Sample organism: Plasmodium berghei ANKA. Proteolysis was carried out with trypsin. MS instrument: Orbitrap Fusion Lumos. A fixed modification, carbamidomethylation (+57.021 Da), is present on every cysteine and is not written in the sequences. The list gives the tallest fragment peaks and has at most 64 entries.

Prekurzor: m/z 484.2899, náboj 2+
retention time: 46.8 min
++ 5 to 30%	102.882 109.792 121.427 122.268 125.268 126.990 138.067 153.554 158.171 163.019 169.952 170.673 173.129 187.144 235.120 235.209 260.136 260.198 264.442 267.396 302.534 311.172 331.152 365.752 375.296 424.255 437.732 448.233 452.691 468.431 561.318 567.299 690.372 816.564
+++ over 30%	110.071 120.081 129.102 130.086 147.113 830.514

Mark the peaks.
110.071 is immonium H, 120.081 is immonium F, 129.102 is y1-H2O, 130.086 is y1-NH3, 147.113 is y1, 235.120 is b2, 260.198 is y2, 311.172 is int(PNV), 331.152 is b3-H2O, 424.255 is int(PNVI), 448.233 is b4, 561.318 is b5, 690.372 is b6-H2O, 830.514 is y7

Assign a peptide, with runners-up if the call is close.
HPNVIFLK, probability 0.99